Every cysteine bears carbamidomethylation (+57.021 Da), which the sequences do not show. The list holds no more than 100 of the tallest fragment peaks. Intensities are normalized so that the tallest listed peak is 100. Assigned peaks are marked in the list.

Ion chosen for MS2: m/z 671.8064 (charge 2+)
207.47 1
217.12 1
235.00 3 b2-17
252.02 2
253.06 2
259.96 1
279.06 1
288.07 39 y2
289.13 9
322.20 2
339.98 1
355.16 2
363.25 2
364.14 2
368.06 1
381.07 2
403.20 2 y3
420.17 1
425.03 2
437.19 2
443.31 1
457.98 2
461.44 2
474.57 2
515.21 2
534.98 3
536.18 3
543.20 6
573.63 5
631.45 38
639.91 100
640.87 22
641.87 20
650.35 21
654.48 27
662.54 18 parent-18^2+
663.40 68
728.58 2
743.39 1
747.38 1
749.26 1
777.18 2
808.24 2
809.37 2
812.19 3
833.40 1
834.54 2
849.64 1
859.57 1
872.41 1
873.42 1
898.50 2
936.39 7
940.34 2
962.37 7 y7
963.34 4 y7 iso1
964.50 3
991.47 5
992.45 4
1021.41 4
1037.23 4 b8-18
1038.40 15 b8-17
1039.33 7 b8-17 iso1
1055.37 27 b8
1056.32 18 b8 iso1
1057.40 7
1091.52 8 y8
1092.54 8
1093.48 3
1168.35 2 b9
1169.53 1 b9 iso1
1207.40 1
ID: NHEEEMK(+42.01)DLR, probability 85%
PTMs: acetylation on K7; Precursor error: -0.0 ppm; Explained intensity: 27%; Bonds covered: 5 of 9; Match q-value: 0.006; Taxon: Homo sapiens

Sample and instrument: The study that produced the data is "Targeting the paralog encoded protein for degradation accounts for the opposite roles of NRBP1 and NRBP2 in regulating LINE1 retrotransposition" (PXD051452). The material is from Homo sapiens. The proteins were cleaved with trypsin. Expect fragment mass errors of up to 0.5 m/z.